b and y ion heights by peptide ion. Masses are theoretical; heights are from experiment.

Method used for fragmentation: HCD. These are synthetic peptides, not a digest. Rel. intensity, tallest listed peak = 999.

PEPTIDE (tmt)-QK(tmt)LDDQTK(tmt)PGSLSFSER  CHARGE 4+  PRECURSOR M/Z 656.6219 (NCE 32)
175.119 749 y1
358.247 125 b2++
472.302 874 b4++
529.816 999 b5++
549.001 500 b8+++
696.075 125 b13+++
783.428 375 y12++
817.123 250 b16+++
840.941 250 y13++
979.484 375 y9

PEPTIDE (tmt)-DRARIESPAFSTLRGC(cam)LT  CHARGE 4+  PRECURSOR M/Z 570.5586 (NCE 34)
120.066 589 y1
233.150 80 y2
251.153 20 b2++
324.193 110 b6+++
345.197 150 b1
353.203 170 b7+++
364.722 60 b4++
385.554 290 b8+++
409.233 649 b9+++
421.264 10 b5++
458.256 200 b10+++
485.785 190 b6++
487.267 130 b11+++
520.949 10 b12+++
529.301 130 b7++
572.335 20 b3
577.828 100 b8++
606.303 80 y5
610.678 100 b14+++
613.346 999 b9++
629.685 110 b15+++
683.028 360 b16+++
686.880 180 b10++
719.387 120 y6
720.723 80 b17+++
730.396 40 b11++
780.920 20 b12++
820.435 130 y7
837.462 10 b13++
907.467 200 y8
1054.535 50 y9

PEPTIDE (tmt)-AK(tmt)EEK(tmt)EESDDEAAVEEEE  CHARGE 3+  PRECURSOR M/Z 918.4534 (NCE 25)
148.060 256 y1
277.103 209 y2
406.146 93 y3
458.779 116 b4++
535.188 232 y4
634.257 139 y5
766.450 186 b7++
809.966 163 b8++
867.480 999 b9++
924.993 418 b10++
989.515 232 b11++
1025.033 279 b12++
1060.552 720 b13++
1110.086 929 b14++
1174.607 581 b15++
1239.129 558 b16++

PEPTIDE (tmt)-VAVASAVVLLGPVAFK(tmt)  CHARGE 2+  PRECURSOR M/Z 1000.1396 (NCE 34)
329.239 370 b1
376.276 350 y1
400.276 549 b2
499.344 589 b3
523.344 330 y2
570.381 490 b4
594.381 390 y3
657.413 390 b5
728.450 559 b6
790.502 440 y5
827.519 709 b7
847.524 999 y6
926.587 599 b8
960.608 450 y7
1039.671 420 b9
1073.692 390 y8
1152.755 330 b10
1172.760 360 y9
1209.777 160 b11
1271.829 190 y10
1342.866 150 y11
1405.898 50 b13
1429.898 170 y12
1476.935 20 b14
1500.935 210 y13
1600.004 60 y14
1671.041 80 y15

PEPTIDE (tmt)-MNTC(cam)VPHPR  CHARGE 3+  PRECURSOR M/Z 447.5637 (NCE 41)
175.119 360 y1
205.119 70 y3++
253.645 50 y4++
272.172 769 y2
361.211 490 b1
409.231 190 y3
475.254 669 b2
506.283 999 y4
576.301 410 b3
605.352 70 y5
736.332 200 b4
765.382 30 y6
835.400 10 b5

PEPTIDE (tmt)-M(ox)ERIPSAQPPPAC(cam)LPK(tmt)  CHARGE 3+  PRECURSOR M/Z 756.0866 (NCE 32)
237.168 30 y2++
331.678 20 b3++
376.276 90 y1
377.206 10 b1
457.770 100 y6++
473.328 889 y2
480.263 20 b6++
506.297 709 y7++
515.781 40 b7++
554.823 999 y8++
579.811 430 b8++
586.413 130 y3
628.337 300 b9++
662.349 10 b3
676.863 50 b10++
725.390 20 b11++
746.443 140 y4
760.908 30 b12++
775.433 10 b4
817.480 90 y5
840.924 40 b13++
881.006 20 y14++
897.466 20 b14++
914.533 420 y6
945.527 30 y15++
1011.586 340 y7
1030.555 40 b7
1108.639 140 y8
1158.614 280 b8